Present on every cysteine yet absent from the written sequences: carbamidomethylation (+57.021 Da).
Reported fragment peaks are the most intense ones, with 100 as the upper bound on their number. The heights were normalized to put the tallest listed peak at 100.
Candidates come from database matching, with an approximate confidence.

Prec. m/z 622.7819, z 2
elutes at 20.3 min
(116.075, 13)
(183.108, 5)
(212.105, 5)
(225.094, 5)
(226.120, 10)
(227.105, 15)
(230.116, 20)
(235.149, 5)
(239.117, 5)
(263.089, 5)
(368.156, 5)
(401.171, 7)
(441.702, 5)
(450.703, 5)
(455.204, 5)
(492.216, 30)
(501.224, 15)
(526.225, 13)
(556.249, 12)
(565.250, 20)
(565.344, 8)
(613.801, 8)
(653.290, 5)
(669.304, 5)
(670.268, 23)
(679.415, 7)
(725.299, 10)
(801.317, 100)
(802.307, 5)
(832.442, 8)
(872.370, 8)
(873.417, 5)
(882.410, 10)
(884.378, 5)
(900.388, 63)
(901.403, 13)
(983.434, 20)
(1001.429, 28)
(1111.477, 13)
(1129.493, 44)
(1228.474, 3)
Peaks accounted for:
239.117,b2
526.225,b5
670.268,b7
801.317,b8
401.171,b8++
900.388,b9
450.703,b9++
1001.429,b10
501.224,b10++
1129.493,b11
565.250,b11++
226.120,y2-H2O
227.105,y2-NH3
901.403,y9-H2O
983.434,b10-H2O
492.216,b10-H2O++
1111.477,b11-H2O
556.249,b11-H2O++
Sequences that fit: {"THSEASGMVTQP": "near certain, 99%"}
Formula: C50H81N15O20S; Backbone bonds with an ion: 7 of 11; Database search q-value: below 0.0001; Residues the ladder does not order: T1-H2, S3-A5, S6-G7

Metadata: Protease used: trypsin.